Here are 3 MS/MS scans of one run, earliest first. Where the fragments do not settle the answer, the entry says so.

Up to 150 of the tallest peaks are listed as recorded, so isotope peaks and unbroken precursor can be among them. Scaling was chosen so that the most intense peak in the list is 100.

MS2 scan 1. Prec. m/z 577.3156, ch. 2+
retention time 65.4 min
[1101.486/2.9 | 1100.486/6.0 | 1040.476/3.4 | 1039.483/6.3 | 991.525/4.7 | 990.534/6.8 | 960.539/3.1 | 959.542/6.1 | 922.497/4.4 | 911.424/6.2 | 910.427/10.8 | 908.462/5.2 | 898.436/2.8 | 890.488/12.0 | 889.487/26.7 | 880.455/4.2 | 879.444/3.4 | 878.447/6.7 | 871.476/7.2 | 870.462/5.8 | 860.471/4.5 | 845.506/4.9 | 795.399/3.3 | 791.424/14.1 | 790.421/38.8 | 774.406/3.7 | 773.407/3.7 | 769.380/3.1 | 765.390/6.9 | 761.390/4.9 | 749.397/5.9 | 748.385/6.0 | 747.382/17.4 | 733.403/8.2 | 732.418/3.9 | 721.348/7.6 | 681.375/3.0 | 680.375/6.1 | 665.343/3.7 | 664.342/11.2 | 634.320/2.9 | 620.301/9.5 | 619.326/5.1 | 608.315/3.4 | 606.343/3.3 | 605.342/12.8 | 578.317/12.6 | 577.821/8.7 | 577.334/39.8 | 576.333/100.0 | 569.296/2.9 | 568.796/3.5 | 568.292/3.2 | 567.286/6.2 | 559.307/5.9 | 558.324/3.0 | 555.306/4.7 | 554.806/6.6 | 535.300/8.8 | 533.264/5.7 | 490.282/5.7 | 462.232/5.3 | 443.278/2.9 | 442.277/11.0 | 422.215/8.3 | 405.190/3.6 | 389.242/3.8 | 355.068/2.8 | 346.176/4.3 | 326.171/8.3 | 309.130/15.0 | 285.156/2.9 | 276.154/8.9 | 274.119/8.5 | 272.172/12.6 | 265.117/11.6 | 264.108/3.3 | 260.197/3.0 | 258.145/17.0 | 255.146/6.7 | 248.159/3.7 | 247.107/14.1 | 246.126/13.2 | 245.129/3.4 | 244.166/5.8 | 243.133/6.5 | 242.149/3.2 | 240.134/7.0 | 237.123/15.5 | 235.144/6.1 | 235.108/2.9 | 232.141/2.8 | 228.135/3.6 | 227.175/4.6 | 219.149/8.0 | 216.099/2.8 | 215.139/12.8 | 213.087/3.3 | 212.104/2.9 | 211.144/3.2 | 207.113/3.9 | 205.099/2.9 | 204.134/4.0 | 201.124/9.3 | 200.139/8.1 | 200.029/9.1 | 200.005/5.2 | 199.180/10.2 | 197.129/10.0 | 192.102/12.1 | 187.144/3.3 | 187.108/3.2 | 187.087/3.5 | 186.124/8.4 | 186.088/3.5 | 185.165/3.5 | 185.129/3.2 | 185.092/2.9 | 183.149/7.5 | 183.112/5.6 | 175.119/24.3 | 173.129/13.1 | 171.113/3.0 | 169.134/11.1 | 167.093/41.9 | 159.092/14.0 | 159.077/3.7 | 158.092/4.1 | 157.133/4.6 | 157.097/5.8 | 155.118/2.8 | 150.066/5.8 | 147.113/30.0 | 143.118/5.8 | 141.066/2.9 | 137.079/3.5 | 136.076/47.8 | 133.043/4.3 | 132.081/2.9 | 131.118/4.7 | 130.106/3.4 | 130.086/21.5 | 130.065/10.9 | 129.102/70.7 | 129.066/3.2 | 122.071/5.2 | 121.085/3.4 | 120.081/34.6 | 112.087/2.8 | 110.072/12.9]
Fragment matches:
* 147.11 = y1 +K
* 276.15 = y2 +E
* 389.24 = y3 +I
* 490.28 = y4 +T
* 619.33 = y5 +E
* 732.42 = y6 +L
* 845.51 = y7 +L
* 959.54 = y8 +N
* 309.13 = b2 +(cam)-HN
* 422.22 = b3 +L
* 535.30 = b4 +L
* 664.34 = b5 +E
* 765.39 = b6 +T
* 129.10 = y1-H2O
* 130.09 = y1-NH3
* 258.15 = y2-H2O
* 405.19 = b3-NH3
* 747.38 = b6-H2O
* 860.47 = b7-H2O
* 167.09 = a1
* 568.80 = precursor-NH3++
* 110.07 = Imm-H
* 130.11 = y1-H2O 13C
* 569.30 = precursor-NH3++ 13C
* 665.34 = b5 13C
* 748.39 = b6-H2O 13C
* 960.54 = y8 13C
Possible peptides:
1. (cam)-HNLLETIEK [70%]
2. H(cam)NLLETIEK [20%]
Same sequence; the site is what is uncertain.
Protein: Uncharacterized protein (GEV33_013483, A0A8J6H768)

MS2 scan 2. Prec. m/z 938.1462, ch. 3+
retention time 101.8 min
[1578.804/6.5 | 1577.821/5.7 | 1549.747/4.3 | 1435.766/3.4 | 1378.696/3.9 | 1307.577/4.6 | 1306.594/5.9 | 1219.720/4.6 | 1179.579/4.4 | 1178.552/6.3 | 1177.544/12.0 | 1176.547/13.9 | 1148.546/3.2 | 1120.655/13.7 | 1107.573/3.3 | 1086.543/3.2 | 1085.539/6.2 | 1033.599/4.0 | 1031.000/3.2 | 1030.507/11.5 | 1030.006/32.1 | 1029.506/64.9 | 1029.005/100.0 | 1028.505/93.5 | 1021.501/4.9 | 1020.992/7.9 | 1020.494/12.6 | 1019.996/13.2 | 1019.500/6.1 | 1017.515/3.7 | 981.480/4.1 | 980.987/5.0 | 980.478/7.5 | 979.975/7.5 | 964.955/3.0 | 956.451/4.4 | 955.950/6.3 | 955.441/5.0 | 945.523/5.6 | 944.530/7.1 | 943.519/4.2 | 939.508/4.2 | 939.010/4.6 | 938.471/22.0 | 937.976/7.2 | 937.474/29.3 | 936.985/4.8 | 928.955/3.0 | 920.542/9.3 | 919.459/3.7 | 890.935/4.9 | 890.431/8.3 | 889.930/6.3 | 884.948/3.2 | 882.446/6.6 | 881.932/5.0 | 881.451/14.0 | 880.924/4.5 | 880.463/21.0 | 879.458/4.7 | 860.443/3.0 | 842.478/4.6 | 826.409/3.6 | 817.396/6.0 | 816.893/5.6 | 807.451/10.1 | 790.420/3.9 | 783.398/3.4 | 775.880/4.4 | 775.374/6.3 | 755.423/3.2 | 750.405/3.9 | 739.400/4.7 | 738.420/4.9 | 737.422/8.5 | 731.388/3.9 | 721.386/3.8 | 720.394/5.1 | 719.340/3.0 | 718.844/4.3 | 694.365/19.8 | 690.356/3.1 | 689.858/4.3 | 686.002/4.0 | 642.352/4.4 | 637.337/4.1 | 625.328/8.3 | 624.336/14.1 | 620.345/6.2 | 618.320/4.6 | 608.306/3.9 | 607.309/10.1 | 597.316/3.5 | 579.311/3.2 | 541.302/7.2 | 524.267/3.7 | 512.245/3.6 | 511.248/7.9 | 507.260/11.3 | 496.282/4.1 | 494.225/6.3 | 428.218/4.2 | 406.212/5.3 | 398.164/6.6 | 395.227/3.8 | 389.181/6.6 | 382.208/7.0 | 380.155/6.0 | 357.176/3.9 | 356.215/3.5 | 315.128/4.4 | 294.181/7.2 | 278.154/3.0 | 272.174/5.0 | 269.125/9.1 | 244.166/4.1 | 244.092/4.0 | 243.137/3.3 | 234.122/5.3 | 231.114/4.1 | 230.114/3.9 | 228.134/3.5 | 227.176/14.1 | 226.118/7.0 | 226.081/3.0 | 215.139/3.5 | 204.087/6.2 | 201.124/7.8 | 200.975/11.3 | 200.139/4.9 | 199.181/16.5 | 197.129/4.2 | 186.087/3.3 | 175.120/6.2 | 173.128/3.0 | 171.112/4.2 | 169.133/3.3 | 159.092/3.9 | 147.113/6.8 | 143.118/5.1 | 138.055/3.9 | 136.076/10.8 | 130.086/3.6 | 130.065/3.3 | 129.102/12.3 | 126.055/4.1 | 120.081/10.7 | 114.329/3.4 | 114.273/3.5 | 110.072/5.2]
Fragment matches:
* 147.11 = y1 +K
* 278.15 = y2 +M
* 406.21 = y3 +Q
* 507.26 = y4 +T
* 620.35 = y5 +L
* 880.46 = y7 +PY
* 1017.52 = y8 +H
* 1306.59 = y10 +EC(cam)
* 979.98 = y16++
* 1028.51 = y17++ +P
* 227.18 = b2 +LL
* 356.22 = b3 +E
* 541.30 = b5 +NA
* 642.35 = b6 +T
* 755.42 = b7 +I
* 129.10 = y1-H2O
* 130.09 = y1-NH3
* 389.18 = y3-NH3
* 1019.50 = y17-H2O++
* 1020.00 = y17-NH3++
* 524.27 = b5-NH3
* 624.34 = b6-H2O
* 737.42 = b7-H2O
* 199.18 = a2
* 937.47 = precursor+++
* 294.18 = internal PPV
* 315.13 = internal ENA
* 357.18 = internal LEN
* 395.23 = internal PPVT
* 428.22 = internal LENA
* 110.07 = Imm-H
* 136.08 = Imm-Y
* 738.42 = b7-H2O 13C
* 980.48 = y16++ 13C
* 980.99 = y16++ 13C2
* 981.48 = y16++ 13C3
* 1020.49 = y17-NH3++ 13C
* 1020.99 = y17-NH3++ 13C2
* 1021.50 = y17-NH3++ 13C3
* 1029.01 = y17++ 13C
* 1029.51 = y17++ 13C2
* 1030.01 = y17++ 13C3
Possible peptides:
1. LLENATIPPVTNQIEC(cam)HPYLTQMK with an M+2 precursor [99%]
Molecular formula: C124H200N32O38S2
Bonds covered: 14 of 23
Protein: NADP-dependent oxidoreductase domain-containing protein (GEV33_014433, A0A8J6L751)
Order not shown by the fragments: N4-A5, P9-I14, E15-C16, P18-Y19

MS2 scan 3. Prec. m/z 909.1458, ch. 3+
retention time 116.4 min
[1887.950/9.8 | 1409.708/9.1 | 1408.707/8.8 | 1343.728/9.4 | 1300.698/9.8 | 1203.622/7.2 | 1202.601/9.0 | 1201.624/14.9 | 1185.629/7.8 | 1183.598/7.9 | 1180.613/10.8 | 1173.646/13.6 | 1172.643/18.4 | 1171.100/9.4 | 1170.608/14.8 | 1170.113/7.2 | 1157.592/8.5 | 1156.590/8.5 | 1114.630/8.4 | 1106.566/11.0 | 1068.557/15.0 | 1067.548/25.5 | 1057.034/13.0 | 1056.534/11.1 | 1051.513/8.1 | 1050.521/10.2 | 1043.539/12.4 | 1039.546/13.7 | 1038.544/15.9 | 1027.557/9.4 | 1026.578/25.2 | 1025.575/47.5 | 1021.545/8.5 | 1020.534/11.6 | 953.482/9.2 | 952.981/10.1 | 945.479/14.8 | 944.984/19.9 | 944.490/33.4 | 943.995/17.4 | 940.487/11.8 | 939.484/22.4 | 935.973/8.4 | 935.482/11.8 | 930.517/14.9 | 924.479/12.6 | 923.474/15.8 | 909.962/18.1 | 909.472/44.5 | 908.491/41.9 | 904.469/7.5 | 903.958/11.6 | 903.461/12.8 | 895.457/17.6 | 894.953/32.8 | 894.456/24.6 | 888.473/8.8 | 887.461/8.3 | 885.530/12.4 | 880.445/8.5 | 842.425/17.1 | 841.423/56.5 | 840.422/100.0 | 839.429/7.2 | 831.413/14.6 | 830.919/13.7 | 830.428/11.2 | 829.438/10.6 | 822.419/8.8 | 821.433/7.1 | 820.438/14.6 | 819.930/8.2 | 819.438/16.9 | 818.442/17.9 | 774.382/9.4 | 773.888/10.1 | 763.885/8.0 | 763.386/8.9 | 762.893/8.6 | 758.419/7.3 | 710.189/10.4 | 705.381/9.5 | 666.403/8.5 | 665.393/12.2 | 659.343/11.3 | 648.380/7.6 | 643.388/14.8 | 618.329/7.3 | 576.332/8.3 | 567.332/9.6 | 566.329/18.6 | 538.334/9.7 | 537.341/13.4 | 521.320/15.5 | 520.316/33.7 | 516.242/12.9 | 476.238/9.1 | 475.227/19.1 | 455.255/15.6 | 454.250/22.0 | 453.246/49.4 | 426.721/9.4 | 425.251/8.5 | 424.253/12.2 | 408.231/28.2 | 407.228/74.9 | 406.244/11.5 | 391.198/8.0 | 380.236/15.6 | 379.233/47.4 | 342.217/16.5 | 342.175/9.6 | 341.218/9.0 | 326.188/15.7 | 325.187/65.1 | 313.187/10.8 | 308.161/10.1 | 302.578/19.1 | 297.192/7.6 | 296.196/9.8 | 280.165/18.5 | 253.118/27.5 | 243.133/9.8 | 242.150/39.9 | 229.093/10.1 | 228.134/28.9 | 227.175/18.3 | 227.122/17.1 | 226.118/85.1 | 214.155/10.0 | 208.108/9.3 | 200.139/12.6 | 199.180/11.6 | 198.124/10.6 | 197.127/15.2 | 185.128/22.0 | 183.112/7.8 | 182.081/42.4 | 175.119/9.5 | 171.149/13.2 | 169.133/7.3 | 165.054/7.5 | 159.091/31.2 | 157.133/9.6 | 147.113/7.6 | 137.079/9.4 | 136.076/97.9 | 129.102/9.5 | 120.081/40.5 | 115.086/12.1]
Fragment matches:
* 175.12 = y1 +R
* 643.39 = y5
* 758.42 = y6 +D
* 1025.58 = y9 +PVA
* 1172.64 = y10 +F
* 618.33 = b7
* 391.20 = b8++ +Y
* 426.72 = b9++ +A
* 923.47 = b10 +A
* 763.39 = b8-H2O
* 840.42 = b17-H2O++
* 242.15 = internal AGL
* 120.08 = Imm-F
* 136.08 = Imm-Y
* 159.09 = Imm-W
* 137.08 = Imm-Y 13C
* 924.48 = b10 13C
* 1026.58 = y9 13C
* 1173.65 = y10 13C
Possible peptides:
1. GHAAPALYAAWAEAGLFPVADLQNLR with an M+3 precursor [80%]

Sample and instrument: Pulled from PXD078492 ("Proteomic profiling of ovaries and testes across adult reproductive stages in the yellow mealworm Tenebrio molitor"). The specimen is from Tenebrio molitor. The study profiles the proteomes of adult yellow mealworm gonads to follow reproductive ageing. Ovaries and testes were taken from one eclosion cohort at 1, 20 and 50 days after eclosion: newly emerged adults, peak oviposition and post-peak. Sample conditions: material: ovary; time: 1 days post-eclosion. The proteins underwent trypsin digestion. Acquired on Q Exactive HF with HCD.